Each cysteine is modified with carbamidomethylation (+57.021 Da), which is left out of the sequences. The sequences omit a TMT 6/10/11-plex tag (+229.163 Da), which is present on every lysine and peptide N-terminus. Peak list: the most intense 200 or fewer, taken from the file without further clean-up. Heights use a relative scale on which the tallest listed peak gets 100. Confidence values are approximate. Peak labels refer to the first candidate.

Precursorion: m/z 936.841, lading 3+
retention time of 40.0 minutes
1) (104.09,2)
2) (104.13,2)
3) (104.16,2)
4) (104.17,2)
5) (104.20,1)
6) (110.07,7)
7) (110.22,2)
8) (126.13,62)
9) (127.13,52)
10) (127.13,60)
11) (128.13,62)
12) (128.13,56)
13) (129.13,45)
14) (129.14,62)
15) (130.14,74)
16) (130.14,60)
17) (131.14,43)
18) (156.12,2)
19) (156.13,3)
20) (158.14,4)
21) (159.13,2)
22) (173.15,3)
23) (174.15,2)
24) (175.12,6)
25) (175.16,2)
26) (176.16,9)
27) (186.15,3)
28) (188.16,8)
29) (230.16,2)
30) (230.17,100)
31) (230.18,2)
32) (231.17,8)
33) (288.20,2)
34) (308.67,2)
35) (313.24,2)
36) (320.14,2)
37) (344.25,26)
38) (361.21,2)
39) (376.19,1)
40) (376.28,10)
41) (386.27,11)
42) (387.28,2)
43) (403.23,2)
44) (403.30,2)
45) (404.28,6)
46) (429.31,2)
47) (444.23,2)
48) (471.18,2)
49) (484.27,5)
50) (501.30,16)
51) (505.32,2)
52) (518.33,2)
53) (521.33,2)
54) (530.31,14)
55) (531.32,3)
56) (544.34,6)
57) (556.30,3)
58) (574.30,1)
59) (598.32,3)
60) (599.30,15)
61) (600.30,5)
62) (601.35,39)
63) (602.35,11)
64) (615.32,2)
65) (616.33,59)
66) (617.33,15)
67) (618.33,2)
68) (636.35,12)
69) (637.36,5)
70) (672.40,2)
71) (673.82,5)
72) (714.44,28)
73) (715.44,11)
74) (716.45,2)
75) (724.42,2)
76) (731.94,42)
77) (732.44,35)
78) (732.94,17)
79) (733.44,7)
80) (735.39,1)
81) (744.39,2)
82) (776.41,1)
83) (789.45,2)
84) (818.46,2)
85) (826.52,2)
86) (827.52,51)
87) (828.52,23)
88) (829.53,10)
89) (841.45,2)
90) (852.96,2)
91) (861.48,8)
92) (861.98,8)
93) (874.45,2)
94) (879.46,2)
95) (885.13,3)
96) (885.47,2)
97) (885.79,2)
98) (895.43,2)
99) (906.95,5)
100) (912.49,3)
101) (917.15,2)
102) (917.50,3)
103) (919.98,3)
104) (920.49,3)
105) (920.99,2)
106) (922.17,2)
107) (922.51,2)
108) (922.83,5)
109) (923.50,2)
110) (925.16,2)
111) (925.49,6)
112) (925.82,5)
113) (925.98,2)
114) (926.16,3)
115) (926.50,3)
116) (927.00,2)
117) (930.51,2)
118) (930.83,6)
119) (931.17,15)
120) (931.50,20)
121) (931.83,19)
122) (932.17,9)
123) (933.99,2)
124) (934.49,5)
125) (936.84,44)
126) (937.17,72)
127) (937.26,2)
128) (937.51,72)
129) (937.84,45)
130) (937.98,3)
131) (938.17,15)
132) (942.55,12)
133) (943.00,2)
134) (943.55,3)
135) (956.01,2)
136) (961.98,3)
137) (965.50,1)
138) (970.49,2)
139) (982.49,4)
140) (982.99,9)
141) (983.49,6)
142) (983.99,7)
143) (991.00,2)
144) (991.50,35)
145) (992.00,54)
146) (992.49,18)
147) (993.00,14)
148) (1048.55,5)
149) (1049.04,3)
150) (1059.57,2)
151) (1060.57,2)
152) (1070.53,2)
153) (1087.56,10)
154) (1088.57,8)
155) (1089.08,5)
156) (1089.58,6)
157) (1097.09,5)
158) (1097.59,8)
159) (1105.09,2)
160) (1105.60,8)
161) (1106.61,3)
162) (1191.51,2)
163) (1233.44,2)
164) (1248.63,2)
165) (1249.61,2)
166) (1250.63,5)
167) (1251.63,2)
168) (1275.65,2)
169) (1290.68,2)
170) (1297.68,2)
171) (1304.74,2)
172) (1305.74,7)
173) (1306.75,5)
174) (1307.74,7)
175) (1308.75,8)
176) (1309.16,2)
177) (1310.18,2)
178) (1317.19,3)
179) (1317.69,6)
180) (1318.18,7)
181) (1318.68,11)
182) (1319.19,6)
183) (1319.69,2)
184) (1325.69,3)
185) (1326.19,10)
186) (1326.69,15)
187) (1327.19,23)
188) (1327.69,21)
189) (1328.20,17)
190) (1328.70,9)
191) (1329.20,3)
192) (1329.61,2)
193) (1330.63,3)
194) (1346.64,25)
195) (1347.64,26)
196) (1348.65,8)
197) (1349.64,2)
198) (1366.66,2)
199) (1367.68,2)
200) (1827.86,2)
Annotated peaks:
230.17: cleaved tag
130.14: reporter ion
937.51: prec+++ 13C2
937.17: prec+++ 13C
126.13: reporter ion
129.14: reporter ion
128.13: reporter ion
127.13: reporter ion
130.14: reporter ion
616.33: b3+
128.13: reporter ion
992.00: b13++ 13C
127.13: reporter ion
827.52: y6+
937.84: prec+++ 13C3
129.13: reporter ion
936.84: prec+++
131.14: reporter ion
731.94: y9++
601.35: y4+
991.50: b13++
732.44: y9++ 13C
714.44: y5+
1347.64: b10+ 13C
1346.64: b10+
828.52: y6+ 13C
931.50: prec-NH3+++ 13C
931.83: prec-NH3+++ 13C2
992.49: b13++ 13C2
732.94: y9++ 13C2
501.30: b2+
617.33: b3+ 13C
931.17: prec-NH3+++
599.30: b3-NH3+
993.00: b13++ 13C3
530.31: y3+
636.35: int(DKY)
942.55: y7+
386.27: b1+
602.35: y4+ 13C
715.44: y5+ 13C
376.28: y1+
829.53: y6+ 13C2
1087.56: b7+
932.17: prec-NH3+++ 13C3
982.99: b13-NH3++
1348.65: b10+ 13C2
231.17: cleaved tag 13C
1097.59: y16++ 13C
861.98: y12++ 13C
861.48: y12++
733.44: y9++ 13C3
983.99: b13-NH3++ 13C2
930.83: prec-H2O+++
983.49: b13-NH3++ 13C
673.82: b10++
1097.09: y16++
637.36: int(DKY) 13C
484.27: b2-NH3+
934.49: b12++ 13C
600.30: b3-NH3+ 13C
982.49: b13-H2O++
531.32: y3+ 13C
598.32: b3-H2O+
943.55: y7+ 13C
1070.53: b7-NH3+
852.96: y12-NH3++
933.99: b12++
1329.61: b10-NH3+
1349.64: b10+ 13C3
521.33: int(KY)
387.28: b1+ 13C
744.39: b4+
1059.57: a7+
308.67: b3++
716.45: y5+ 13C2
618.33: b3+ 13C2
1060.57: a7+ 13C
789.45: y10++
Candidates:
* RDDQTLESGDKYDIIAD[-18.0106]GK [probable]
Formula: C113[13C]12H201N28[15N]3O41 | Monoisotopic mass: 2807.4910 Da | Bonds covered: 13 of 18 | Source protein: Titin (Ttn, A2ASS6) | Residues: 14375-14393 | Protein's organism: Mus musculus | Residues whose order the peaks leave open: T5-E7, S8-G9, K11-Y12, D17-G18

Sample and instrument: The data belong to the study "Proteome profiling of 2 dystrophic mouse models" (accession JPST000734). The sample was taken from Mus musculus. Proteolytic enzyme: trypsin. Which instrument and fragmentation? Q Exactive and HCD.